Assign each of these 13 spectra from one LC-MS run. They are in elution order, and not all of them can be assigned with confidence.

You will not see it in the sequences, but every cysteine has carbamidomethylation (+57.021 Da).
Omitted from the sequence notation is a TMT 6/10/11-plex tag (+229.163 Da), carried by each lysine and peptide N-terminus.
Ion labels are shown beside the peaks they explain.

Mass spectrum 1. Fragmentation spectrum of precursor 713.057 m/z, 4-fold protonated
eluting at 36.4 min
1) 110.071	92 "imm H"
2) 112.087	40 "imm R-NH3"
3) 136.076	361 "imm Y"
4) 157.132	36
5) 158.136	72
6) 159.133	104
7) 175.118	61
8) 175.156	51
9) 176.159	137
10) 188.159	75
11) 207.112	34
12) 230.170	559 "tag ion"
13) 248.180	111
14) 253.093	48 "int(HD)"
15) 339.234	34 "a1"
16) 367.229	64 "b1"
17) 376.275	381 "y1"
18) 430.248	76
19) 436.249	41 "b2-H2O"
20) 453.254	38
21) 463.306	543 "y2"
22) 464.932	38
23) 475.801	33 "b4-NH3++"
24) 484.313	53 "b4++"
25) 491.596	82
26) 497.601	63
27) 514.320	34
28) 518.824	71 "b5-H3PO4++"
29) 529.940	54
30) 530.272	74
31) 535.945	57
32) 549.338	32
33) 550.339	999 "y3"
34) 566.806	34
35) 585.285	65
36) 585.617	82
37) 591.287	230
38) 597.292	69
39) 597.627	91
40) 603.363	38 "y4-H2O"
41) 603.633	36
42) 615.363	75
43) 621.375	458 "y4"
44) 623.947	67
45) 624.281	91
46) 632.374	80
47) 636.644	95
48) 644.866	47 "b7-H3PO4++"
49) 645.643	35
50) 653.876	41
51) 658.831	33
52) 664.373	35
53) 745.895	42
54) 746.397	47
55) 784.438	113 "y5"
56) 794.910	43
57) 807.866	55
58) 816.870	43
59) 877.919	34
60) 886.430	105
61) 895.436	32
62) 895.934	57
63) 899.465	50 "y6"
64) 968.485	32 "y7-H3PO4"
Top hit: HSKRS[+79.9663]HDS[+79.9663]DDS[+79.9663]DYASSK
Confidence in the match: 70%
Alternatives: HS[+79.9663]KRSHDS[+79.9663]DDS[+79.9663]DYASSK 25%
Neutral mass: 2848.199 Da

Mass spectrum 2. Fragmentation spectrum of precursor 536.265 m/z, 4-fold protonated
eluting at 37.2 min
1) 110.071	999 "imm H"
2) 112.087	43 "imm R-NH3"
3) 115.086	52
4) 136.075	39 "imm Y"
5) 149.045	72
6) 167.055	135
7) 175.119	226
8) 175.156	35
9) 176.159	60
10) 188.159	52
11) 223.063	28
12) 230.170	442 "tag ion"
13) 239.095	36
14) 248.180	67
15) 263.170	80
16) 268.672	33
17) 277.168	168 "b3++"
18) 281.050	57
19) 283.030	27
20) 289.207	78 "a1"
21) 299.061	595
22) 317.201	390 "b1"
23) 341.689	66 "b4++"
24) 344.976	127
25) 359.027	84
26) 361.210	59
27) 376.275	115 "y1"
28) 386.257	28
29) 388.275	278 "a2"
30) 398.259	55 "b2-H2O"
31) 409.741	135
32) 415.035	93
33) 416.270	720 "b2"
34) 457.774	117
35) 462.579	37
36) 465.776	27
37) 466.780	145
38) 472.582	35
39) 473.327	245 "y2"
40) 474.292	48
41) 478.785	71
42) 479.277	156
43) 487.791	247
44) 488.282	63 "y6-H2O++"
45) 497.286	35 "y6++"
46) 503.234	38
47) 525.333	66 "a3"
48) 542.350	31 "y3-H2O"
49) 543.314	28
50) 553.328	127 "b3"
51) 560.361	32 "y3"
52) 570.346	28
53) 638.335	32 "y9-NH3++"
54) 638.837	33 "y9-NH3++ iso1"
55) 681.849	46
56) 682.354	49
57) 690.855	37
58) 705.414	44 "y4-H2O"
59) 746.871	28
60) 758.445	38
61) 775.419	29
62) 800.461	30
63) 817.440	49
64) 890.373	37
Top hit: SVHES[+79.9663]GQNNRYSPK with an M+1 precursor
Confidence in the match: 45%
Alternatives: SVHESGQNNRYS[+79.9663]PK with an M+1 precursor 25%; something unlisted 30%
Neutral mass: 2141.031 Da (M+1 peak)

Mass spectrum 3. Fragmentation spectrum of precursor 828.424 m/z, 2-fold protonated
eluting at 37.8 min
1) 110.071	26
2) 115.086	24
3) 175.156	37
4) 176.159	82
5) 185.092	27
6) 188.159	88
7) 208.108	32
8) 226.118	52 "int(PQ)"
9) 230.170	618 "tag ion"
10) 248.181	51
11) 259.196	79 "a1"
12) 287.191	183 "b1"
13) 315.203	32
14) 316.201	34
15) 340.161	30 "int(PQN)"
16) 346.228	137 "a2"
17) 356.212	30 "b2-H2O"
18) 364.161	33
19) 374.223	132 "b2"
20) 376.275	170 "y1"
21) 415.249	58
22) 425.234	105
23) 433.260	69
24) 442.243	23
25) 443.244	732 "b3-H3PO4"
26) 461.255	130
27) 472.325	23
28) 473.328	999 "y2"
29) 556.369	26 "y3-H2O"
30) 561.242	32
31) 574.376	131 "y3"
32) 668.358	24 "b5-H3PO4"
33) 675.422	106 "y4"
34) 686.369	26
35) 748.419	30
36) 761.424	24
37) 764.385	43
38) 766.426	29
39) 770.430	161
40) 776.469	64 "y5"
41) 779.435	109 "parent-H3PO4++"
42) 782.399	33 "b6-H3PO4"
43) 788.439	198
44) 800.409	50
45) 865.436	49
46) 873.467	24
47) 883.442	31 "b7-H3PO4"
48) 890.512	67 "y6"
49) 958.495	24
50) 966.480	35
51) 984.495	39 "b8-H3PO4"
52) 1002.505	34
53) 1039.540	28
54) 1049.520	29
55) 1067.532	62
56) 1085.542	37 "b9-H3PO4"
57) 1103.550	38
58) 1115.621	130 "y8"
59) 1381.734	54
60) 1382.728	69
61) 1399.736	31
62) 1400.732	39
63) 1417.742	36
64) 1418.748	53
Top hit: GSS[+79.9663]PQNTTTPK
Confidence in the match: 98%
PTMs: phosphorylation on S3; Molecular formula: C61[13C]8H117N16[15N]2O26P; Calculated mass: 1654.8333 Da; Intensity explained: 66%; Neutral mass: 1654.833 Da

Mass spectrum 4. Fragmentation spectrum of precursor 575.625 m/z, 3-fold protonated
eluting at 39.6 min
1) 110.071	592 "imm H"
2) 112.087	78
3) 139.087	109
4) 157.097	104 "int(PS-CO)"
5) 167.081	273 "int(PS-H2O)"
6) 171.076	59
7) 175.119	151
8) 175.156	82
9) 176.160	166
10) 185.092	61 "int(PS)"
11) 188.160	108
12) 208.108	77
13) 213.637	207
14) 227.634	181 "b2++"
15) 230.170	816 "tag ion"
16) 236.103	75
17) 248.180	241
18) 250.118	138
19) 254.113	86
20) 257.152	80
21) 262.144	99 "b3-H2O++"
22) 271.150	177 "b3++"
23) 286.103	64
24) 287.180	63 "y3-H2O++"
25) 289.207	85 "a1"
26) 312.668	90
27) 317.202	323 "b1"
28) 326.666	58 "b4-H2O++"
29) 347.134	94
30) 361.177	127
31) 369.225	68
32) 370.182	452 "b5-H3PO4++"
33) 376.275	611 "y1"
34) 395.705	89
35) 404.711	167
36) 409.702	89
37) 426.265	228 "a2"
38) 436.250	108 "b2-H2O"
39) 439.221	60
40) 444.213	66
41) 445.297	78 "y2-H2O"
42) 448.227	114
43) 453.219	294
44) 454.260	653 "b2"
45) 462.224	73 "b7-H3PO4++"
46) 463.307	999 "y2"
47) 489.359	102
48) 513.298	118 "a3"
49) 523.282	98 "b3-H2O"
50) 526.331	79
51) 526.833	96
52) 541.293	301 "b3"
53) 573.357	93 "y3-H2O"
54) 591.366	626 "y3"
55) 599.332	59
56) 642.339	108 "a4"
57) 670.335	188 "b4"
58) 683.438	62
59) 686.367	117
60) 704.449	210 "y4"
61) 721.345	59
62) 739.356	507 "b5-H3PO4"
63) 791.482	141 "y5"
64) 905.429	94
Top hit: SHSES[+79.9663]PSLQSK
Confidence in the match: 99%
PTMs: phosphorylation on S5; Molecular formula: C64[13C]8H120N17[15N]2O27P; Calculated mass: 1723.8548 Da; Intensity explained: 70%; Neutral mass: 1723.853 Da

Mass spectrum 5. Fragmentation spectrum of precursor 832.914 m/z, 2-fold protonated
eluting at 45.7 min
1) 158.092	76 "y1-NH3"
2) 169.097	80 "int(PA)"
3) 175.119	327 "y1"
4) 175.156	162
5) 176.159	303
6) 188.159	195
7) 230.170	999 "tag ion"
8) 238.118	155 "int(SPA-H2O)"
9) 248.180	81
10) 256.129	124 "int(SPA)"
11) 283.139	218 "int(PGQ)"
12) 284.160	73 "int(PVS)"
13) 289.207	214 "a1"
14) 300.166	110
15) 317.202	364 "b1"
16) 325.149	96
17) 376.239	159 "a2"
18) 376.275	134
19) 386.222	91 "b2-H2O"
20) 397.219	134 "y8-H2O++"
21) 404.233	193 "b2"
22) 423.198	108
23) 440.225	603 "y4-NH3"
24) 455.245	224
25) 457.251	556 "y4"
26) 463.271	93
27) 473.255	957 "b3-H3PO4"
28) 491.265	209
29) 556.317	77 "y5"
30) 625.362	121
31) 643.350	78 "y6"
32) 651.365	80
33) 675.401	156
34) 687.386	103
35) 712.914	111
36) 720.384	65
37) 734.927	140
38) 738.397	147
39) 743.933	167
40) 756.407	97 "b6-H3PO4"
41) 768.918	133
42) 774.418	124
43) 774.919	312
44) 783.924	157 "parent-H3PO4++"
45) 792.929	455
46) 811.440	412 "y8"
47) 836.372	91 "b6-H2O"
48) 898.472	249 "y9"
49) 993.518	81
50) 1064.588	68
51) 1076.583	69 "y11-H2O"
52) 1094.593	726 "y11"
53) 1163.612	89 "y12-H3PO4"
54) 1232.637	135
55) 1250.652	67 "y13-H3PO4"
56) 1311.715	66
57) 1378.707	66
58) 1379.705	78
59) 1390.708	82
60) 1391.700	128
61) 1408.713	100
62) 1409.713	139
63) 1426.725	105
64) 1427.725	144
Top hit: SSS[+79.9663]PVSPASVPGQR
Confidence in the match: 70%
Alternatives: SSSPVS[+79.9663]PASVPGQR 25%
Neutral mass: 1663.813 Da

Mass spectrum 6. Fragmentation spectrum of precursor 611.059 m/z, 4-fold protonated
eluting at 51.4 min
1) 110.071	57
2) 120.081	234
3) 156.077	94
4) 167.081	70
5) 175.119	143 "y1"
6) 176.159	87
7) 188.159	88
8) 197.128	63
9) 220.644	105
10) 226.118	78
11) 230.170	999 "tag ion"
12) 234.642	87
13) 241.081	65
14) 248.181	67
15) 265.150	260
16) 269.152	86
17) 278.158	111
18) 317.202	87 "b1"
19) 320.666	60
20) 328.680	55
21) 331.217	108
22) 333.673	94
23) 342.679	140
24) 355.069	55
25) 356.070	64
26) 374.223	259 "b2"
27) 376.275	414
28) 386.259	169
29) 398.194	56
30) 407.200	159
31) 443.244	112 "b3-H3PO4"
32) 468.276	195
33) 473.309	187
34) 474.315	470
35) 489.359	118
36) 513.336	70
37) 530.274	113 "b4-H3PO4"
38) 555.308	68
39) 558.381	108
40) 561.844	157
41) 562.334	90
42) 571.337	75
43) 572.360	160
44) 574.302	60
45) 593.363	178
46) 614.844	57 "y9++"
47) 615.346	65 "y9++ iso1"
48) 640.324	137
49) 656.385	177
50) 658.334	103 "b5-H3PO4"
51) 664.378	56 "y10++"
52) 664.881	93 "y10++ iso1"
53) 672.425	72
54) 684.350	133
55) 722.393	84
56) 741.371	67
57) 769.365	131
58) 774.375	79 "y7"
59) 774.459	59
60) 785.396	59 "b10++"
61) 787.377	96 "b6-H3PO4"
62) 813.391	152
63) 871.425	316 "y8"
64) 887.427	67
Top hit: SGS[+79.9663]SQELDVKPSASPQER with an M+1 precursor
Confidence in the match: 70%
Alternatives: SGSS[+79.9663]QELDVKPSASPQER with an M+1 precursor 25%
Neutral mass: 2440.207 Da (M+1 peak)

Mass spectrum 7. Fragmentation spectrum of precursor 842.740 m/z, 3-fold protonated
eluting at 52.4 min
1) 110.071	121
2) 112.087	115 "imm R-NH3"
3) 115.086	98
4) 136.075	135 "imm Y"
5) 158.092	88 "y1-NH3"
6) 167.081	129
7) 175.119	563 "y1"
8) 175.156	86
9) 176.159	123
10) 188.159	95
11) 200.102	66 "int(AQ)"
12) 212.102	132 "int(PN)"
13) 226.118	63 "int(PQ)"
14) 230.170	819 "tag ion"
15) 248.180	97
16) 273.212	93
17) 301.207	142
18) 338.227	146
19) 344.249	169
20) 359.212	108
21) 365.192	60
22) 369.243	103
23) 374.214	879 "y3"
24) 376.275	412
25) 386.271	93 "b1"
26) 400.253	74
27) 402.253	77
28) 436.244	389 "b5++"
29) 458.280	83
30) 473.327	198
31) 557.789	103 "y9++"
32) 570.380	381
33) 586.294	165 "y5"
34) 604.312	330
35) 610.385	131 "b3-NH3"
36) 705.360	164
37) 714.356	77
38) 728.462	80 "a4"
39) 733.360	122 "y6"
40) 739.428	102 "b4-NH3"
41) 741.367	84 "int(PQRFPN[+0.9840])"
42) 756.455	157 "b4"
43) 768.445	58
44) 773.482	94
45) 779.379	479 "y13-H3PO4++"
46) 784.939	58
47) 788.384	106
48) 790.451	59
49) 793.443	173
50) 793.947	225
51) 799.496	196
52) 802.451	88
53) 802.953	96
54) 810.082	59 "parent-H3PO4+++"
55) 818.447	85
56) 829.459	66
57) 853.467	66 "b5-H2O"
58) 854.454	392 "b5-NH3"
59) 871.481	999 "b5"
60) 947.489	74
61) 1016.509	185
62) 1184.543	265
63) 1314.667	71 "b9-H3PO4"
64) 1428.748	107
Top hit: RLQEDPNYS[+79.9663]PQRFPN[+0.9840]AQR
Confidence in the match: 90%
PTMs: phosphorylation on S9 and deamidation on N15; Molecular formula: C103[13C]4H166N32[15N]O36P; Calculated mass: 2525.2015 Da; Intensity explained: 55%; Neutral mass: 2525.198 Da

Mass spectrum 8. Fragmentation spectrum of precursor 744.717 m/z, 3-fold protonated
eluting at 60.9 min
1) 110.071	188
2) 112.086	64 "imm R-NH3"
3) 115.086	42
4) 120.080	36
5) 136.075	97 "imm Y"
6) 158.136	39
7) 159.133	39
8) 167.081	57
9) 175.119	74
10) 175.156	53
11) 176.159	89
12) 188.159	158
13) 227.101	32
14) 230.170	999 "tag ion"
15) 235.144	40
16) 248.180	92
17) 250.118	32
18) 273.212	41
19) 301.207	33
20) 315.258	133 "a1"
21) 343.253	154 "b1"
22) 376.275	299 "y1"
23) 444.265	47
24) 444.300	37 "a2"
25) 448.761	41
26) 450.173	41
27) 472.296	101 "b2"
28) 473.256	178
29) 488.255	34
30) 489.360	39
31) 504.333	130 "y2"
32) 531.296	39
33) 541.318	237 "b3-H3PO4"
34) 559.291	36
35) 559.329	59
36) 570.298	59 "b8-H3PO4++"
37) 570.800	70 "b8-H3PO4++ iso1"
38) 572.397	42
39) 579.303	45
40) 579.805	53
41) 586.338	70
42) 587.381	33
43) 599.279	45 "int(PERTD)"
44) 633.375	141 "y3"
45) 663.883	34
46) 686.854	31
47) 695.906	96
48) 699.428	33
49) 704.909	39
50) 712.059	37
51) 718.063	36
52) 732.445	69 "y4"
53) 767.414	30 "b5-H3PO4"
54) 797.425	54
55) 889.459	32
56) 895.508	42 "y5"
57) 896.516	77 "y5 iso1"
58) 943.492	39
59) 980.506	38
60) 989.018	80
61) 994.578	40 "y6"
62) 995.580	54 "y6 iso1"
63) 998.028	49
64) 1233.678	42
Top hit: IES[+79.9663]PERTDVYVEQK with an M+1 precursor
Confidence in the match: 75%
Alternatives: IESPERT[+79.9663]DVYVEQK with an M+1 precursor 25%
Neutral mass: 2231.129 Da (M+1 peak)

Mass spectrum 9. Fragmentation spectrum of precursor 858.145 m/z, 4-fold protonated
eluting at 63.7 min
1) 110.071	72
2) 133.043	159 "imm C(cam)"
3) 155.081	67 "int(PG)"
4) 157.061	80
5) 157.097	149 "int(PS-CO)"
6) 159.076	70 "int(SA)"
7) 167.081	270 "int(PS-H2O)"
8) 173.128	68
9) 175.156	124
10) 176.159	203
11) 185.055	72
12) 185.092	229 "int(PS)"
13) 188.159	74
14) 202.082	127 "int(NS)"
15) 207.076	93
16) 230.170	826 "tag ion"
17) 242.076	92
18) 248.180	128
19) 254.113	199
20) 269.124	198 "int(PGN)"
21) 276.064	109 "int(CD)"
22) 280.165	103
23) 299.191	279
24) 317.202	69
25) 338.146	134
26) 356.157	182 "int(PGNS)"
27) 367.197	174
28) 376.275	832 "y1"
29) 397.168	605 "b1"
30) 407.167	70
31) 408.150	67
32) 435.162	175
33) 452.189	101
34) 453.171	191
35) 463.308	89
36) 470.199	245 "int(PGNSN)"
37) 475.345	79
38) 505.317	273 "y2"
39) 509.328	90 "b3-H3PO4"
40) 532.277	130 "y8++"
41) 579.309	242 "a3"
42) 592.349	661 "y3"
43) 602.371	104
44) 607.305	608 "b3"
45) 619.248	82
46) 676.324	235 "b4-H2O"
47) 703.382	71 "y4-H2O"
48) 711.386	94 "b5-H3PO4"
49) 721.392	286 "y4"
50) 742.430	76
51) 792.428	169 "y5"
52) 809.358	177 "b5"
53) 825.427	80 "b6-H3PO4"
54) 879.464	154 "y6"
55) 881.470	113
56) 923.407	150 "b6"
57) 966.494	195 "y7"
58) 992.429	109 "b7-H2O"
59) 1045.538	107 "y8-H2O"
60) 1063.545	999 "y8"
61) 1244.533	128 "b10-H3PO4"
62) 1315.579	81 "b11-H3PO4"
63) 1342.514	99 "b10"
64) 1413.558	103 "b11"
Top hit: S[+79.9663]PISDNSGCDAPGNSNPSLSVPSSAESEK with an M+1 precursor
Confidence in the match: 75%
Alternatives: S[+79.9663]PISDNSGCDAPGNSN[+0.9840]PSLSVPSSAESEK 10%; S[+79.9663]PISDNSGCDAPGN[+0.9840]SNPSLSVPSSAESEK 10%
Neutral mass: 3428.551 Da (M+1 peak)

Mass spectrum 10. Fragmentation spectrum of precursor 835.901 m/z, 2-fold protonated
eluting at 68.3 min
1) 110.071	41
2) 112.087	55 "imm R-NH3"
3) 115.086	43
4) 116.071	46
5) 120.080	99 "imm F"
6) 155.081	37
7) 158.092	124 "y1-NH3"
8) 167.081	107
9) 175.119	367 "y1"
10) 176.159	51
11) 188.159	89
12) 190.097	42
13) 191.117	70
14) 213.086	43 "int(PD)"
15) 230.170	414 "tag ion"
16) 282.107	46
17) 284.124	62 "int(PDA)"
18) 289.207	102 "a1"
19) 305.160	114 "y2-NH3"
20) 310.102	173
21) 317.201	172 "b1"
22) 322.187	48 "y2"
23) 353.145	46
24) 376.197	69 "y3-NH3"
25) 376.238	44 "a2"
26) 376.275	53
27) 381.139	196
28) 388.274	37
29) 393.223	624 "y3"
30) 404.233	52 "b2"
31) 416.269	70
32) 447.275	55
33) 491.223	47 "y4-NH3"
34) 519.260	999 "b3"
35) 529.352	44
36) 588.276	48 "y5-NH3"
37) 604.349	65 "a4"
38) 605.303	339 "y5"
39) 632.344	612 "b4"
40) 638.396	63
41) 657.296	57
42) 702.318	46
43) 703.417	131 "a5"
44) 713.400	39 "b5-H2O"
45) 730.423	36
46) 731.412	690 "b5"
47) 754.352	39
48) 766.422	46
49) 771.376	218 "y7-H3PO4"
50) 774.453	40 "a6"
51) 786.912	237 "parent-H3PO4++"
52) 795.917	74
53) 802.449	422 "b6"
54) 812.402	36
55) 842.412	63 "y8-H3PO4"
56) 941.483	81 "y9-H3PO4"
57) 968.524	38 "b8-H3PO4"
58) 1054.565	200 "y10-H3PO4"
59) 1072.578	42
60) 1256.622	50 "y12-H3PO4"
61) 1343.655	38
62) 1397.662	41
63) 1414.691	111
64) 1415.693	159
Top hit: SSDLVAPS[+79.9663]PDAFR
Confidence in the match: 99%
PTMs: phosphorylation on S8; Molecular formula: C67[13C]4H113N17[15N]O26P; Calculated mass: 1669.7916 Da; Intensity explained: 77%; Neutral mass: 1669.787 Da

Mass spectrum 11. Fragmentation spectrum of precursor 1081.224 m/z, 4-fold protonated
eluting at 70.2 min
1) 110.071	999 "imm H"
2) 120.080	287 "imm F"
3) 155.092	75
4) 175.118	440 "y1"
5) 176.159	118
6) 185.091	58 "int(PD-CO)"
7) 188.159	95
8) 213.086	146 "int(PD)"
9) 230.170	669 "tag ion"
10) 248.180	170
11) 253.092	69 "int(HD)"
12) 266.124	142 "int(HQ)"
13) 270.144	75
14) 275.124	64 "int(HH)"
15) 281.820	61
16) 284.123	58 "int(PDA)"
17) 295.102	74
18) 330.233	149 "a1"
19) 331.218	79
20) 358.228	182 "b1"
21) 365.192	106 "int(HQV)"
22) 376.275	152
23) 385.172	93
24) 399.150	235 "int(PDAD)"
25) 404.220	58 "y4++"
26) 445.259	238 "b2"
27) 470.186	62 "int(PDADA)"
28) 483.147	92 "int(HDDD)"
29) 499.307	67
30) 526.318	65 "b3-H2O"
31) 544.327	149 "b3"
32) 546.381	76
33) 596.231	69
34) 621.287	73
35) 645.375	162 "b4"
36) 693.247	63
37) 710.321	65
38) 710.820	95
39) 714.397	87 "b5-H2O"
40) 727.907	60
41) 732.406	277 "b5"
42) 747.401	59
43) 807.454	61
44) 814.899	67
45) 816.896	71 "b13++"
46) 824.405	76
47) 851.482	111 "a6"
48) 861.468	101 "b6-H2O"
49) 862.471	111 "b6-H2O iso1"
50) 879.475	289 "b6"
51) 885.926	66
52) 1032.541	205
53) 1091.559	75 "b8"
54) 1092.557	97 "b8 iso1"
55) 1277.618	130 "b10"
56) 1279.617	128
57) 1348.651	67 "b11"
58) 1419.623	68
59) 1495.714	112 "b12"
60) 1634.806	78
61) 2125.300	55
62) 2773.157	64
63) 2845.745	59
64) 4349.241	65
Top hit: QSVTSFPDADAFHHQVHDDDLLS[+79.9663]S[+79.9663]SEEECKDR with an M+2 precursor
Confidence in the match: 30%
Alternatives: QSVTSFPDADAFHHQVHDDDLLSS[+79.9663]S[+79.9663]EEECKDR with an M+2 precursor 30%; QSVTSFPDADAFHHQVHDDDLLS[+79.9663]SS[+79.9663]EEECKDR with an M+2 precursor 30%
Neutral mass: 4320.867 Da (M+2 peak)

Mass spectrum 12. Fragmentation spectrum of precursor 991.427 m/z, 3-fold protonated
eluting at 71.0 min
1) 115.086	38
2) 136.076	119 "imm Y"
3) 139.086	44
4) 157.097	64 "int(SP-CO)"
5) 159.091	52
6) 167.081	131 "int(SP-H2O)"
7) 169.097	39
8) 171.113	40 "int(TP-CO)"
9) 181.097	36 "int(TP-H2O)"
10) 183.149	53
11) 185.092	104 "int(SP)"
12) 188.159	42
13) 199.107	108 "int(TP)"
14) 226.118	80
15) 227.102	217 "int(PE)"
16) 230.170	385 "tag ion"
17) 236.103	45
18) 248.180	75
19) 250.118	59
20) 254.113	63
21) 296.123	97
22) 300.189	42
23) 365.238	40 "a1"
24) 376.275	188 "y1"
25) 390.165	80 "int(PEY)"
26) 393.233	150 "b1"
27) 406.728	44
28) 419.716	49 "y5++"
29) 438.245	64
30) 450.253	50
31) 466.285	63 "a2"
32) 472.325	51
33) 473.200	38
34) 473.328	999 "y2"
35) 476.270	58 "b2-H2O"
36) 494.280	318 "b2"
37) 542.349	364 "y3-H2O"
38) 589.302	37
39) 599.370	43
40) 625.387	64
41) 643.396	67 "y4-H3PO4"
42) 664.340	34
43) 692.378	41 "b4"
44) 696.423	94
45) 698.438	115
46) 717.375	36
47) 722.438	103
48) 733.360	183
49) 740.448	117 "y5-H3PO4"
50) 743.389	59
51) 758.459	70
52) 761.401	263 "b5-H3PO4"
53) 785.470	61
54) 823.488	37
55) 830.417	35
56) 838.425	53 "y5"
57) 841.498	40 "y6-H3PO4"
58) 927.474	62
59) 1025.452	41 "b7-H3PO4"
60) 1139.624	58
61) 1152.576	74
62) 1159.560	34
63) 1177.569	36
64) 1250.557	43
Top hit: YTPTS[+79.9663]PS[+79.9663]YSPSSPEYTPT[+79.9663]SPK
Confidence in the match: 45%
Alternatives: YTPTSPS[+79.9663]Y[+79.9663]SPSSPEYTPTS[+79.9663]PK 30%; YTPTS[+79.9663]PSY[+79.9663]SPSSPEYTPT[+79.9663]SPK 15%
Neutral mass: 2971.259 Da

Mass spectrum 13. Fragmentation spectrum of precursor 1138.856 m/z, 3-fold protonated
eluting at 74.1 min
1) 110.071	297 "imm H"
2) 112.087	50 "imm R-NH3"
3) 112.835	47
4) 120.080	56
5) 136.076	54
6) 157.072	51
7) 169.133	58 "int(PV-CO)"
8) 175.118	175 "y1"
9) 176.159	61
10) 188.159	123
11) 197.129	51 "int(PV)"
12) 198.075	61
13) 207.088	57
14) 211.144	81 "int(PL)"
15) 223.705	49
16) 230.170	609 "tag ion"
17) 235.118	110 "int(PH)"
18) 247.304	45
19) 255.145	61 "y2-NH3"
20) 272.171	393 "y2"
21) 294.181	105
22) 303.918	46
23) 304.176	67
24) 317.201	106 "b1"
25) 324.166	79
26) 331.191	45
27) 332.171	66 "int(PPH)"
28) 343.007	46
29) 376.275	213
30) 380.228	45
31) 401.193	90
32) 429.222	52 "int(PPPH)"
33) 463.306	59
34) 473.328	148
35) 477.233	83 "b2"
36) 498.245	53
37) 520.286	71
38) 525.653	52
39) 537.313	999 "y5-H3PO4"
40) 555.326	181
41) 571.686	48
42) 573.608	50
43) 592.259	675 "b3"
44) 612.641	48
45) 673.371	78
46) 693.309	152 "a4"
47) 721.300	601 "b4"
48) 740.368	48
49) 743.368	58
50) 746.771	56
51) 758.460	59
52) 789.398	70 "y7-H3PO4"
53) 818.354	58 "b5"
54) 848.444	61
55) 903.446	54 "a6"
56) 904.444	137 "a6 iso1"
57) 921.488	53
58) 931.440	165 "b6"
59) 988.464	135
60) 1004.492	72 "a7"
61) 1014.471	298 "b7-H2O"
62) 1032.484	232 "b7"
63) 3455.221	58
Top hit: SCDEPLTPPPHS[+79.9663]PTSM[+15.9949]LQLIHDPVS[+79.9663]PR with an M+1 precursor
Confidence in the match: 55%
Alternatives: SCDEPLTPPPHSPTS[+79.9663]M[+15.9949]LQLIHDPVS[+79.9663]PR with an M+1 precursor 15%; SCDEPLTPPPHSPT[+79.9663]SM[+15.9949]LQLIHDPVS[+79.9663]PR with an M+1 precursor 15%; something unlisted 15%
Neutral mass: 3413.546 Da (M+1 peak)

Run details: This one is from Homo sapiens. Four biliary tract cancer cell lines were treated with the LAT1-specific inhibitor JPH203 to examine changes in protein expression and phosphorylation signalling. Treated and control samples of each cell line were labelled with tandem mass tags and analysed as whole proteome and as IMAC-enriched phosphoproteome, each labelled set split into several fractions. Cleavage enzyme: trypsin. The mass spectrometer was Q Exactive.